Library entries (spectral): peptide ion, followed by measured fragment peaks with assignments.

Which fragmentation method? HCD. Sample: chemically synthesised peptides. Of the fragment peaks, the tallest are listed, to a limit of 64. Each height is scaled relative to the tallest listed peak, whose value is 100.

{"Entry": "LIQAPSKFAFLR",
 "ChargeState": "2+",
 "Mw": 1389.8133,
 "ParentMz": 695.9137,
 "Mz": [101.0712, 120.0805, 129.1023, 147.1125, 172.1078, 175.1188, 199.1803, 200.1029, 227.1754, 242.1501, 243.1564, 251.1026, 279.0974, 313.1870, 338.1833, 341.1815, 355.2340, 398.2733, 408.1403, 426.2713, 479.1774, 483.2827, 506.3122, 518.7999, 564.2801, 565.2911, 573.8235, 574.3193, 582.8297, 598.2537, 603.3207, 626.2485, 639.3735, 644.8560, 651.3080, 653.3854, 654.3780, 656.3741, 663.3649, 663.8569, 664.3538, 667.3474, 667.8580, 672.8605, 673.3633, 673.8604, 678.3906, 686.3573, 686.8698, 687.3973, 764.3935, 781.4761, 868.5070, 911.4599, 913.4534, 948.5307, 965.5569, 982.4995, 1036.5952, 1097.5524, 1111.5411, 1112.5298, 1147.6237, 1164.6521],
 "intensity": [4, 2, 6, 3, 3, 7, 25, 9, 16, 3, 2, 13, 9, 8, 2, 10, 40, 3, 10, 14, 7, 17, 4, 17, 11, 3, 19, 38, 54, 2, 5, 3, 16, 2, 18, 8, 3, 2, 2, 9, 11, 3, 3, 2, 2, 3, 4, 5, 6, 11, 16, 2, 5, 12, 2, 2, 100, 10, 34, 2, 4, 3, 5, 24],
 "label": ["imm(Q)", "imm(F)", "", "", "int. QA-CO", "y1", "a2", "int. QA", "b2", "int. IQ", "", "", "", "int. IQA", "", "", "b3", "a4", "", "b4", "", "y8²⁺", "y4", "y9²⁺", "", "", "y10-H2O²⁺", "y10-NH3²⁺", "y10²⁺", "", "", "", "y11²⁺", "", "", "", "", "", "", "", "", "", "", "", "", "", "", "", "", "precursor-NH3²⁺", "", "y6", "y7", "", "", "y8-NH3", "y8", "", "y9", "", "", "", "y10-NH3", "y10"]}
Chance of being right: 0.99

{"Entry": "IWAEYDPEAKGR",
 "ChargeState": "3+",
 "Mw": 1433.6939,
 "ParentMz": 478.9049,
 "Mz": [110.0714, 113.1074, 120.0809, 129.1024, 130.0653, 132.0809, 136.0758, 141.1023, 155.0815, 157.1335, 158.0966, 159.0916, 169.1336, 170.0601, 173.0921, 175.1190, 187.0866, 199.1075, 200.1394, 201.0865, 213.1038, 227.1026, 227.1544, 230.1284, 232.1404, 233.0916, 241.0974, 247.1077, 251.1021, 258.1237, 265.1185, 271.6560, 272.1759, 275.1026, 279.0973, 284.1389, 298.1395, 300.1704, 311.1768, 329.1878, 360.2350, 370.1378, 386.7006, 387.1580, 390.1307, 414.2481, 428.2602, 431.2722, 468.2328, 523.7499, 542.3047, 560.3152, 614.3400, 639.3577, 640.3430, 657.3677, 659.3585, 697.4248, 711.3947, 761.4261, 772.3975, 935.4572, 1064.5021, 1135.5398],
 "intensity": [3, 5, 4, 8, 8, 7, 22, 42, 5, 2, 3, 26, 6, 6, 21, 7, 8, 6, 3, 17, 3, 8, 3, 7, 7, 2, 5, 6, 3, 6, 5, 2, 19, 4, 5, 2, 4, 8, 3, 50, 7, 2, 4, 2, 3, 2, 3, 27, 3, 3, 2, 15, 2, 2, 6, 100, 6, 4, 4, 3, 12, 9, 3, 3],
 "label": ["", "", "", "", "", "", "imm(Y)", "", "", "", "", "imm(W)", "", "", "int. AE-CO", "y1", "", "int. PE-CO", "int. AK", "int. AE", "", "int. PE", "", "int. WA-CO", "y2", "", "", "", "int. YD-CO", "int. WA", "", "y5-H2O²⁺", "a2", "", "int. YD", "", "int. PEA", "b2", "", "y6²⁺", "y3", "", "y7²⁺", "", "", "y4-NH3", "", "y4", "y8²⁺", "y9-H2O²⁺", "y5-H2O", "y5", "", "y6-H2O", "y6-NH3", "y6", "", "", "", "", "y7", "y8", "y9", "y10"]}
Chance of being right: 0.99

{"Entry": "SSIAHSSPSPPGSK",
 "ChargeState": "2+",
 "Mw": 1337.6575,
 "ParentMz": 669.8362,
 "Mz": [110.0714, 129.1022, 130.0862, 147.0766, 147.1130, 175.0713, 180.0763, 181.1086, 185.0918, 192.0769, 209.1031, 216.1339, 225.0984, 234.1452, 242.1125, 252.1333, 270.1447, 278.1256, 288.1554, 291.1664, 294.1172, 296.1341, 312.1295, 322.1870, 339.1669, 357.1769, 359.1943, 362.1818, 365.1576, 370.2094, 383.1685, 388.2189, 451.2305, 467.2618, 468.2583, 478.2368, 481.7372, 485.2716, 490.7428, 496.2550, 497.2495, 517.2560, 526.2616, 538.2648, 549.2403, 555.2895, 565.2734, 572.3039, 583.2834, 634.2856, 642.3222, 651.3467, 652.3036, 660.8276, 738.3749, 756.3887, 818.3855, 825.4080, 836.3907, 843.4205, 854.4014, 962.4709, 980.4794, 1051.5171],
 "intensity": [27, 6, 4, 3, 6, 6, 3, 6, 2, 3, 14, 3, 9, 10, 3, 5, 25, 3, 15, 6, 3, 4, 3, 3, 6, 17, 5, 3, 3, 5, 3, 33, 4, 16, 20, 3, 11, 100, 17, 17, 2, 4, 5, 3, 2, 3, 7, 8, 14, 3, 2, 4, 13, 5, 3, 19, 4, 6, 16, 36, 13, 5, 17, 9],
 "label": ["imm(H)", "y1-H2O", "y1-NH3", "a2", "y1", "b2", "", "int. AH-CO", "int. SP", "", "int. AH", "y2-H2O", "int. HS", "y2", "int. PGS", "int. PPG", "b3-H2O", "int. AHS-H2O", "b3", "y3", "int. HSS-H2O", "int. AHS", "int. HSS", "int. IAH", "int. SPPG", "", "b4", "", "", "y4-H2O", "int. AHSS", "y4", "", "y5-H2O", "a5", "b5-H2O", "y10-H2O²⁺", "y5", "y10²⁺", "b5", "", "y11-H2O²⁺", "y11²⁺", "", "", "a6", "b6-H2O", "y6", "b6", "", "", "y7-H2O", "b7-H2O", "precursor-H2O²⁺", "y8-H2O", "y8", "", "y9-H2O", "b9-H2O", "y9", "b9", "y10-H2O", "y10", "y11"]}
Chance of being right: 0.99

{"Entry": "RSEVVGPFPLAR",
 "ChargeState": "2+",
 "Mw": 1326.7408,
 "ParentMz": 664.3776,
 "Mz": [112.0870, 120.0809, 129.1023, 130.0861, 147.1129, 157.1083, 158.0924, 175.1190, 183.1491, 186.1235, 187.1439, 204.1341, 211.1442, 215.1387, 244.0936, 317.2186, 329.1788, 356.1563, 363.1998, 373.1812, 439.2666, 446.2629, 455.2249, 456.2943, 458.2241, 465.2276, 485.2686, 493.2590, 517.2996, 536.3255, 549.3149, 557.8275, 571.3193, 614.3757, 628.3427, 630.3822, 655.3758, 655.8663, 688.4187, 699.4014, 700.4153, 743.4665, 757.4368, 801.5094, 811.4449, 812.4827, 844.4732, 855.4410, 856.4945, 871.5619, 872.4626, 942.4732, 955.5679, 1000.6057, 1041.5465, 1054.5989, 1082.6000, 1084.6312, 1114.6440, 1125.6395, 1153.6322, 1154.6387, 1171.6487, 1268.6826],
 "intensity": [4, 5, 17, 4, 8, 8, 4, 41, 5, 6, 39, 18, 5, 11, 6, 11, 6, 4, 4, 9, 9, 4, 4, 5, 4, 9, 6, 5, 12, 23, 5, 26, 7, 6, 8, 12, 15, 100, 7, 7, 5, 17, 13, 6, 4, 4, 9, 4, 9, 13, 26, 5, 13, 6, 4, 4, 5, 5, 21, 10, 12, 15, 13, 6],
 "label": ["imm(R-NH3)", "imm(F)", "", "", "", "y1-H2O", "y1-NH3", "y1", "int. PL-CO", "", "", "", "int. PL", "", "", "", "", "b3-NH3", "b7²⁺", "b3", "y4-NH3", "", "b4-NH3", "y4", "", "", "b9²⁺", "", "", "", "", "", "b5", "", "b6", "", "precursor-H2O²⁺", "precursor-NH3²⁺", "", "", "y6", "", "y7", "", "", "", "a8", "b8-NH3", "y8", "", "b8", "", "y9", "", "", "a10", "b10", "", "", "a11", "b11", "b11 13C", "y11", ""]}
Chance of being right: 0.99

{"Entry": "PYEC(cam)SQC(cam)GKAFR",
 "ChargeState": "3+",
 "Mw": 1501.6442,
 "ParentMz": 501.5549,
 "Mz": [101.0707, 102.0547, 110.0708, 116.0163, 120.0805, 129.0661, 129.1023, 133.0431, 136.0758, 147.0765, 147.1123, 157.0607, 158.0921, 175.1190, 181.0610, 186.1228, 202.0856, 216.0974, 220.0751, 233.1282, 244.0746, 248.0701, 261.1229, 265.1187, 268.0929, 272.0695, 290.0813, 293.1131, 305.1613, 322.1876, 346.1543, 358.1213, 359.1031, 369.6879, 376.1278, 390.1664, 393.2239, 417.1913, 424.7146, 425.2076, 450.7090, 453.1430, 477.2378, 521.3206, 528.2230, 548.2477, 548.7400, 550.1959, 557.2518, 561.3138, 578.3407, 612.7623, 621.7695, 654.2570, 703.3021, 721.3475, 738.3711, 849.4023, 866.4310, 936.4390, 953.4623, 1096.4810, 1113.4932, 1242.5204],
 "intensity": [5, 7, 5, 5, 8, 19, 34, 34, 74, 9, 5, 5, 5, 36, 7, 9, 4, 8, 8, 100, 10, 6, 25, 46, 6, 17, 12, 25, 6, 21, 7, 10, 7, 11, 13, 12, 63, 4, 6, 17, 8, 10, 18, 16, 5, 6, 9, 7, 29, 7, 74, 20, 17, 6, 13, 9, 85, 17, 30, 12, 60, 9, 36, 5],
 "label": ["imm(Q)", "imm(E)", "", "", "imm(F)", "", "", "imm(C(cam))", "imm(Y)", "", "", "", "y1-NH3", "y1", "", "int. GK", "", "int. SQ", "int. C(cam)S-CO", "a2", "", "int. C(cam)S", "b2", "int. YE-CO", "", "int. EC(cam)-H2O", "int. EC(cam)", "int. YE", "y2-NH3", "y2", "int. C(cam)GK", "", "", "y6²⁺", "int. C(cam)SQ", "b3", "y3", "int. C(cam)GKA", "", "y7-NH3²⁺", "", "int. YEC(cam)", "y8²⁺", "y4", "", "y9-H2O²⁺", "y9-NH3²⁺", "b4", "y9²⁺", "y5-NH3", "y5", "y10-H2O²⁺", "y10²⁺", "", "y11²⁺", "y6-NH3", "y6", "y7-NH3", "y7", "y8-NH3", "y8", "", "y9", ""]}
Chance of being right: 0.99

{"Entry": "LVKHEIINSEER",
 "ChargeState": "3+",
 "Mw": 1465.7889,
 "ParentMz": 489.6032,
 "Mz": [102.0542, 110.0714, 120.0799, 129.1023, 130.0853, 136.0750, 147.1118, 175.1187, 185.1649, 199.1789, 207.1125, 213.1588, 231.1241, 266.1594, 267.1085, 290.1832, 304.1569, 338.2140, 346.7255, 359.1672, 360.7240, 380.1911, 385.2006, 395.2047, 403.2686, 433.2038, 456.2220, 460.3024, 480.2928, 483.9109, 484.2556, 504.2743, 508.2897, 520.2362, 522.2585, 554.7806, 555.2789, 563.7797, 607.3578, 612.3069, 616.2770, 617.2512, 619.3130, 620.8093, 621.3748, 627.8262, 632.3391, 634.2782, 635.2700, 645.2471, 670.3369, 677.3587, 684.8212, 692.4460, 698.3438, 720.4380, 730.3321, 747.3621, 758.3336, 769.3919, 860.4516, 898.4385, 989.4876, 1126.5427],
 "intensity": [7, 21, 6, 42, 6, 8, 7, 18, 37, 7, 4, 8, 12, 7, 13, 8, 22, 5, 39, 18, 19, 9, 4, 6, 13, 6, 5, 11, 4, 9, 5, 7, 16, 49, 4, 4, 6, 28, 39, 5, 7, 15, 7, 7, 5, 13, 11, 100, 16, 9, 4, 13, 4, 6, 10, 32, 5, 43, 9, 5, 13, 4, 17, 5],
 "label": ["imm(E)", "imm(H)", "", "", "", "", "", "y1", "a2", "", "", "b2", "", "int. KH", "int. HE", "", "y2", "", "", "", "b6²⁺", "int. HEI", "", "int. KHE", "", "y3", "", "b4-H2O", "", "", "", "", "int. KHEI", "y4", "", "", "", "y9²⁺", "b5", "", "", "y5-NH3", "y10-NH3²⁺", "", "", "y10²⁺", "", "y5", "", "", "", "y11²⁺", "", "a6", "", "b6", "y6-NH3", "y6", "", "", "y7", "", "y8", "y9"]}
Chance of being right: 0.99